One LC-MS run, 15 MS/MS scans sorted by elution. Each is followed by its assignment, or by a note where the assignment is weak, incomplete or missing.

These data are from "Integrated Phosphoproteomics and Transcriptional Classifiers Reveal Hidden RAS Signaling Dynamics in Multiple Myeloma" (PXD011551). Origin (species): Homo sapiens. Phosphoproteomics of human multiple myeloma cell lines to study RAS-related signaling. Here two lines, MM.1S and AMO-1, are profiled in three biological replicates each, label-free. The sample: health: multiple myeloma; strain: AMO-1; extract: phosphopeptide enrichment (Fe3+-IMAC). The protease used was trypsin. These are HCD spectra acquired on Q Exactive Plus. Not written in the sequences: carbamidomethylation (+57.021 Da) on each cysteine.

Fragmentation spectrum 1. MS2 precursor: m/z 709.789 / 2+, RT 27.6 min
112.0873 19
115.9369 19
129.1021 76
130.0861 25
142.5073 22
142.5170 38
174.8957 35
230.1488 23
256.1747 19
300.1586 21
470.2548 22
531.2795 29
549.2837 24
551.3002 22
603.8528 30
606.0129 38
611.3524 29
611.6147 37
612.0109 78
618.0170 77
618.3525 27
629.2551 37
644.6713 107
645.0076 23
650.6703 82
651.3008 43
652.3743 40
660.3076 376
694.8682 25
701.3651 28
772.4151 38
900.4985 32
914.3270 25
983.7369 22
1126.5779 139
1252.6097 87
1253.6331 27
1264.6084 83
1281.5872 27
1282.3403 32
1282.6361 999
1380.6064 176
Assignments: no ion series assigned
Match: none found

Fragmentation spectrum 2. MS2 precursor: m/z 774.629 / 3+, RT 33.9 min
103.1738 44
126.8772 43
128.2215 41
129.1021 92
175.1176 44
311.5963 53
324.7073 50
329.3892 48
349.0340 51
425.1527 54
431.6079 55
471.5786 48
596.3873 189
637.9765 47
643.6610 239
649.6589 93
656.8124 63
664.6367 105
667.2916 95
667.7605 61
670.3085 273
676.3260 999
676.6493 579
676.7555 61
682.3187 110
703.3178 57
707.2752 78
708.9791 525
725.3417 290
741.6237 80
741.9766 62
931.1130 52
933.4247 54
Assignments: no ion series assigned
Match: unidentified

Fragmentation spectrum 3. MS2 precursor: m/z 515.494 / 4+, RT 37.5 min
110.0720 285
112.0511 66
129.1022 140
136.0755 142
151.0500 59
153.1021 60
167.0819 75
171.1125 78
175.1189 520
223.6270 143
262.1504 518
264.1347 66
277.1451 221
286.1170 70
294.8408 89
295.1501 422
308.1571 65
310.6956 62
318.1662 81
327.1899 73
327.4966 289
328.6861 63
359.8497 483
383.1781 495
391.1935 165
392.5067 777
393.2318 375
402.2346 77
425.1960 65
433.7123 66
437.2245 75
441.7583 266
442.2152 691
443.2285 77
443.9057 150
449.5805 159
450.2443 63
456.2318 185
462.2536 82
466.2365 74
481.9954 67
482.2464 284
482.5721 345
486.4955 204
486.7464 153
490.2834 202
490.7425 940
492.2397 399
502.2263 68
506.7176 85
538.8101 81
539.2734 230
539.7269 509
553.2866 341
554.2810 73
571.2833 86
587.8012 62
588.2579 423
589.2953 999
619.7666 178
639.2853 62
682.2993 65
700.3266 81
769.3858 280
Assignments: no ion series assigned
Match: no reliable match

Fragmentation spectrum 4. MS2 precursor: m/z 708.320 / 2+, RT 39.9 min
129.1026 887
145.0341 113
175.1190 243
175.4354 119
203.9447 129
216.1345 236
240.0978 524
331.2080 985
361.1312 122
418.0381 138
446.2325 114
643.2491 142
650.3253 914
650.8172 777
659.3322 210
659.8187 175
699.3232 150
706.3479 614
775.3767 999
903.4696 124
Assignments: no ion series assigned
Match: no confident match

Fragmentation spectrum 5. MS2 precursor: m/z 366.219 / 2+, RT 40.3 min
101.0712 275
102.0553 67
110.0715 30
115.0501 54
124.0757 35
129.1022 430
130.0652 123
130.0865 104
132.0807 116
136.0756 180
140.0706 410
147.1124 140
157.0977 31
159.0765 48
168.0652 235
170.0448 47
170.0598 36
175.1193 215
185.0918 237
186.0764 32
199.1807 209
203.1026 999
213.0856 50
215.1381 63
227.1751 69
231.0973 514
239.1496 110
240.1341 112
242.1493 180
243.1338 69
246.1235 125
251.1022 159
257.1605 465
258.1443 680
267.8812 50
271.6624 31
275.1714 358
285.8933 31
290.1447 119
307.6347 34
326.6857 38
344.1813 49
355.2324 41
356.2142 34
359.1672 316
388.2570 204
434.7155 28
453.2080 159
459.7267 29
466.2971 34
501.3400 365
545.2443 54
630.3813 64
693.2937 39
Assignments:
ion	m/z
y1 +K	147.1124
y5	501.3400
y6 +E	630.3813
b2 +TE	231.0973
y1-H2O	129.1022
y1-NH3	130.0865
b2-H2O	213.0856
a2	203.1026
VALA internal	355.2324
Imm-E	102.0553
Match: TEVALAK 40%

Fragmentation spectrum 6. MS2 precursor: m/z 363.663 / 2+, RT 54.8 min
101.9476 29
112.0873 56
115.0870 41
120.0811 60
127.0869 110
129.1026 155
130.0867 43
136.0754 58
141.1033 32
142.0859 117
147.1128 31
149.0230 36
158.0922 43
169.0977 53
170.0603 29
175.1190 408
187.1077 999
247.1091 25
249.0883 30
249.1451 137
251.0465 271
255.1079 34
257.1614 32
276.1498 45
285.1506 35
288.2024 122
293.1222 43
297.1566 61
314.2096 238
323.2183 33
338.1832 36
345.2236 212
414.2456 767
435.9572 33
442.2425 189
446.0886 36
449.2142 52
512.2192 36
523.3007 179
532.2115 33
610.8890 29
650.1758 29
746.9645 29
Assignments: no ion series assigned
Match: none found

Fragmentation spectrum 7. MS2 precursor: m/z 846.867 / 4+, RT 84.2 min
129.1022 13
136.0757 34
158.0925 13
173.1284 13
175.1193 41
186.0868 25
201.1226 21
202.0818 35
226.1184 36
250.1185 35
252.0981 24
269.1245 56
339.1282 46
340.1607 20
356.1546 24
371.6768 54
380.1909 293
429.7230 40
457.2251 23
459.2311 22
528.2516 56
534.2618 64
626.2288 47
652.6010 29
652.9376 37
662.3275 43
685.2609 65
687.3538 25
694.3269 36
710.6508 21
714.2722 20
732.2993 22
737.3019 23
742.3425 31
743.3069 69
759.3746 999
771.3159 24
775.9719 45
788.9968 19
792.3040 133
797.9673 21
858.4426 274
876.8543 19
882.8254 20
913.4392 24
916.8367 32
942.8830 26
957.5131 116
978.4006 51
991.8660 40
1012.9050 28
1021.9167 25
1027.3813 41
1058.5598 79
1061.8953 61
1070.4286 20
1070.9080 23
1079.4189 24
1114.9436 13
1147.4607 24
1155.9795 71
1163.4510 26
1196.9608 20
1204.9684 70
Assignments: no ion series assigned
Match: unassigned

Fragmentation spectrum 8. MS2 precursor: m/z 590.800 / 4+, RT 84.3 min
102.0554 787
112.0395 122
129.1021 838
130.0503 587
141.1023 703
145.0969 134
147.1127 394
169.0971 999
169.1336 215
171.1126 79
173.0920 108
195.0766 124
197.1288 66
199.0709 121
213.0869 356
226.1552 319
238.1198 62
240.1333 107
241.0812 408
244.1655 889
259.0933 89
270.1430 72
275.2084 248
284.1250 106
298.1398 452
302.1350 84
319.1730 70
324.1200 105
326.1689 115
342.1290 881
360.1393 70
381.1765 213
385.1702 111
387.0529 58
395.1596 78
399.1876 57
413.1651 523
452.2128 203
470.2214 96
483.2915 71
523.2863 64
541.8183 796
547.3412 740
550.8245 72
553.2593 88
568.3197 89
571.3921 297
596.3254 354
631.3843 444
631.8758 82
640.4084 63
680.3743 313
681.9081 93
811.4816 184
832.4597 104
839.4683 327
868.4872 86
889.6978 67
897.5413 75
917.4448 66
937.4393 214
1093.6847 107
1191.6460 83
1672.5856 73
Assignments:
ion	m/z
y1 +K	147.1127
y2 +P	244.1655
b2 +EE	259.0933
y1-H2O	129.1021
y2-H2O	226.1552
y8-H2O	868.4872
b2-H2O	241.0812
a1	102.0554
Match: EEPS(ph)PVKAEVAEKQATDVKPK 45%; EEPSPVKAEVAEKQAT(ph)DVKPK 15%

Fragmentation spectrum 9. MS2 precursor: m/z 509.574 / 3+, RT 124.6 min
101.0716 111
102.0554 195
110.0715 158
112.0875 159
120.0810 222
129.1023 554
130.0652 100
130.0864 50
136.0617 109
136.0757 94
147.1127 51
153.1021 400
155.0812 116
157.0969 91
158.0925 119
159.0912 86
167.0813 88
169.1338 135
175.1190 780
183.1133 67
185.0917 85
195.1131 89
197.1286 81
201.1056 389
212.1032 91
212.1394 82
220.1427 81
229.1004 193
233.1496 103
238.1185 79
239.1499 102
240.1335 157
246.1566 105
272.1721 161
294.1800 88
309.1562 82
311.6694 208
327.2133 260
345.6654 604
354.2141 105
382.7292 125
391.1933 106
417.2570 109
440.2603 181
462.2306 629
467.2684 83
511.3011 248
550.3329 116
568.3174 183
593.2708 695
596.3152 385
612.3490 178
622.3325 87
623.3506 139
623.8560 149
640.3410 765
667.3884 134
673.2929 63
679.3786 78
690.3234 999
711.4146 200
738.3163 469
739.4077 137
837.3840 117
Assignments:
ion	m/z
y1 +R	175.1190
y3 +TD	391.1933
y4 +A	462.2306
y5 +M	593.2708
y6 +P	690.3234
y6++	345.6654
b6	738.3163
b7 +V	837.3840
y1-NH3	158.0925
y6-NH3	673.2929
b3-NH3	354.2141
b4-H3PO4	440.2603
b5-H3PO4	511.3011
b6-H3PO4	640.3410
b7-H3PO4	739.4077
VP-CO internal	169.1338
VP internal	197.1286
PM-CO internal	201.1056
PM internal	229.1004
Imm-E	102.0554
Imm-R-NH3	112.0875
Match: RLTS(ph)AEVPMATDR 65%; RLT(ph)SAEVPMATDR 30%

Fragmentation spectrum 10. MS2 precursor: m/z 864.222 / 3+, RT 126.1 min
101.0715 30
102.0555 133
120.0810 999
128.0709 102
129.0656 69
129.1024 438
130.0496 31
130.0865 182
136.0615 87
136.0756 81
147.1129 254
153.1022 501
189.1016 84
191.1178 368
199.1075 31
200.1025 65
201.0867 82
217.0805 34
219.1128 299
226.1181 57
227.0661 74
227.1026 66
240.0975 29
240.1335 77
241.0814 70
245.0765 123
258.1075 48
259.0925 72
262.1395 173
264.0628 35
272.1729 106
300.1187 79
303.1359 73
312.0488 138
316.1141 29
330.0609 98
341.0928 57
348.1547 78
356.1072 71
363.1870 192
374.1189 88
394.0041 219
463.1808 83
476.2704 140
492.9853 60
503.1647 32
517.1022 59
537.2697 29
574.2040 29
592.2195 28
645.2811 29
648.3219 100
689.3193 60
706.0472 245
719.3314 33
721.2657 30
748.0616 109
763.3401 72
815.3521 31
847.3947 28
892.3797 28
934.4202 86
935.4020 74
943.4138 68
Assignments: no ion series assigned
Match: none found

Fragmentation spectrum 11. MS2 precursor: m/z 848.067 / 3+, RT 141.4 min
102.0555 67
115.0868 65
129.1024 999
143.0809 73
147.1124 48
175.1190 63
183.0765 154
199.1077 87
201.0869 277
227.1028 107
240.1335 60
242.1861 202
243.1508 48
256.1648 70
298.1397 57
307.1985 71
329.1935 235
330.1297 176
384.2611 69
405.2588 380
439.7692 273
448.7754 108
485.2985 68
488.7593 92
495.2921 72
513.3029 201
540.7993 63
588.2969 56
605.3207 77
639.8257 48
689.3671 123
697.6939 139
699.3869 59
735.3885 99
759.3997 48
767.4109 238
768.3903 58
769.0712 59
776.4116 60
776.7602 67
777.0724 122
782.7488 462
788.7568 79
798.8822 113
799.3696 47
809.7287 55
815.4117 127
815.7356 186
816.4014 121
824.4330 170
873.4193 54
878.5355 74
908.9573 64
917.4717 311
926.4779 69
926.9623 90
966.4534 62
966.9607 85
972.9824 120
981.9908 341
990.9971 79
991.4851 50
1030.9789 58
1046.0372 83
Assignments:
ion	m/z
y1 +R	175.1190
y3 +PG	329.1935
y4 +R	485.2985
y4++	243.1508
y5++ +K	307.1985
y7++ +PV	405.2588
y8++ +S(ph)	488.7593
b2 +AA	143.0809
b3 +L	256.1648
b4 +K	384.2611
b5 +E	513.3029
b6 +W	699.3869
y8-H3PO4	878.5355
y8-H3PO4++	439.7692
y10-H3PO4++	540.7993
y11-H3PO4++	605.3207
y15-H3PO4++	816.4014
y16-H3PO4++	873.4193
y17-H3PO4++	966.4534
y18-H3PO4++	1030.9789
b5-H2O	495.2921
a2	115.0868
precursor-H3PO4+++	815.4117
Imm-E	102.0555
y17-H3PO4++ 13C	966.9607
Match: AALKEWNGVVS(ph)ESDS(ph)PVKRPGR 95%

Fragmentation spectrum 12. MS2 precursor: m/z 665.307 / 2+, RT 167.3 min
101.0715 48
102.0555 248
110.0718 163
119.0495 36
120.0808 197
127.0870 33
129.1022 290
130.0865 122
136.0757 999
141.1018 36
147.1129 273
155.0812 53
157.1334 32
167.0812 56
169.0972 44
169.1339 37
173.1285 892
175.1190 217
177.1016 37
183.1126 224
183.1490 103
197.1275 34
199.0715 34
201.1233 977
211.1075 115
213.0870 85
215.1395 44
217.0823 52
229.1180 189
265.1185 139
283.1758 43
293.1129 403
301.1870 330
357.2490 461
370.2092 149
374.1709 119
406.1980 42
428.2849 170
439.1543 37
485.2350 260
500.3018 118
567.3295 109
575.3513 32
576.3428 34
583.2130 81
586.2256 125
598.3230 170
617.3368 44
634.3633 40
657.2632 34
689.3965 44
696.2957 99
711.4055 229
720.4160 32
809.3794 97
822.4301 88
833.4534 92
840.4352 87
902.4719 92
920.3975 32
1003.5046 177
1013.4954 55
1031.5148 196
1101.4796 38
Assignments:
ion	m/z
y1 +K	147.1129
y3 +PL	357.2490
y4 +A	428.2849
y5 +F	575.3513
y6 +N	689.3965
y8 +GS	833.4534
b2 +SL	201.1233
y1-H2O	129.1022
y1-NH3	130.0865
y9-H3PO4	902.4719
y10-H3PO4	1031.5148
b2-H2O	183.1126
a2	173.1285
Imm-E	102.0555
Imm-F	120.0808
Match: SLES(ph)GSNFAPLK 98%
Probably co-isolated: EVYELLDS(ph)PGK (2+), giving b2 229.1180, y3 301.1870, y5 583.2130, y6 696.2957, y7 809.3794, y9 1101.4796

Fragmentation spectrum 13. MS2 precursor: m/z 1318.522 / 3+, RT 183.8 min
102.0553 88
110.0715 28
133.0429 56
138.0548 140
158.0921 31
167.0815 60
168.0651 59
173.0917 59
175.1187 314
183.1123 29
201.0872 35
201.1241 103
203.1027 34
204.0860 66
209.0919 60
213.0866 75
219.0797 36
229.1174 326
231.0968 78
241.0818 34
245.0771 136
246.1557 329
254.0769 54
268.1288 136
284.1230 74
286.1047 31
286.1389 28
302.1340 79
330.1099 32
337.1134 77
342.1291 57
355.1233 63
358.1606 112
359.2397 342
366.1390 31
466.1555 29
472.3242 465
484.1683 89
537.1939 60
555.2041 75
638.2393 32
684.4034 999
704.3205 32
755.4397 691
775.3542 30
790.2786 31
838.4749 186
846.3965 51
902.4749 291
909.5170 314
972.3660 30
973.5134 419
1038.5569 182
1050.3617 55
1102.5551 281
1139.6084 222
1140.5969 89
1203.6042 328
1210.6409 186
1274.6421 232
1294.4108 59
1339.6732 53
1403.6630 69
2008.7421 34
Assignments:
ion	m/z
y1 +R	175.1187
y2 +A	246.1557
y3 +L	359.2397
y4 +I	472.3242
y6 +PD	684.4034
y7 +A	755.4397
y8 +M(ox)	902.4749
y9 +A	973.5134
y10 +E	1102.5551
y11 +T	1203.6042
y12 +A	1274.6421
b2 +ID	229.1174
b3 +E	358.1606
y1-NH3	158.0921
y8-CH4SO	838.4749
y9-CH4SO	909.5170
y10-CH4SO	1038.5569
y11-CH4SO	1139.6084
y12-CH4SO	1210.6409
a2	201.1241
AT internal	173.0917
EA internal	201.0872
TE-CO internal	203.1027
PD internal	213.0866
AM(ox) internal	219.0797
TE internal	231.0968
DE internal	245.0771
APD internal	284.1230
TEA internal	302.1340
DEP internal	342.1291
Imm-E	102.0553
Imm-H	110.0715
Imm-C(cam)	133.0429
Match: IDEPST(ph)PYHSM(ox)MGDDEDACSDTEATEAM(ox)APDILAR 40%; IDEPS(ph)TPYHSM(ox)MGDDEDACSDTEATEAM(ox)APDILAR 20%; IDEPSTPYHSM(ox)MGDDEDACS(ph)DTEATEAM(ox)APDILAR 15%; IDEPSTPYHS(ph)M(ox)MGDDEDACSDTEATEAM(ox)APDILAR 10%

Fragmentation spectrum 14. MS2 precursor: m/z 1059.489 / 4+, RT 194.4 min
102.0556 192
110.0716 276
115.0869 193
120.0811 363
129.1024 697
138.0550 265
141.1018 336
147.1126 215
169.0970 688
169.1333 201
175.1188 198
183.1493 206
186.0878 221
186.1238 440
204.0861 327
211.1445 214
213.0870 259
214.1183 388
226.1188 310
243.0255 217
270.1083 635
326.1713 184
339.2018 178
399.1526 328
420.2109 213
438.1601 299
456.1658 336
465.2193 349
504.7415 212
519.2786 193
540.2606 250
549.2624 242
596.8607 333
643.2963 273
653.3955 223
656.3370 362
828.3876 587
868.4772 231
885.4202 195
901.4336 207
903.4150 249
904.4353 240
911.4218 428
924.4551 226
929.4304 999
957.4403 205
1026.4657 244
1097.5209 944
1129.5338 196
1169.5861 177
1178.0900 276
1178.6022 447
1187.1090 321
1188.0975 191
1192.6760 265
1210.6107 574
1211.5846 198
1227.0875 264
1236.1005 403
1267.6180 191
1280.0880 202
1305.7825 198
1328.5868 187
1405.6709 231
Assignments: no ion series assigned
Match: unknown

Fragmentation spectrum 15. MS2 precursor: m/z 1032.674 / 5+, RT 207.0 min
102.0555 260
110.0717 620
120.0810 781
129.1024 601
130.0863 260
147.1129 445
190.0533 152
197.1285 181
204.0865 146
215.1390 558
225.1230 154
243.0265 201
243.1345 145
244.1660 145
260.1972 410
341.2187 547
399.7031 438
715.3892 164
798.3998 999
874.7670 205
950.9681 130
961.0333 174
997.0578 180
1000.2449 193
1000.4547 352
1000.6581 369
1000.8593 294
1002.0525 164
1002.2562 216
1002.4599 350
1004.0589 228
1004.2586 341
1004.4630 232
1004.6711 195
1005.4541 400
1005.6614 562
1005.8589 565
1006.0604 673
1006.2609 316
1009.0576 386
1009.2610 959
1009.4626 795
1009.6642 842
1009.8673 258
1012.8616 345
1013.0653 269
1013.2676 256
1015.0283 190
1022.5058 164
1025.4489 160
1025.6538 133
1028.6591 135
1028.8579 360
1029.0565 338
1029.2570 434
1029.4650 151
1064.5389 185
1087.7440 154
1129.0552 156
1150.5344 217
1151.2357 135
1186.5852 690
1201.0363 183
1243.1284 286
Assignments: no ion series assigned
Match: unassigned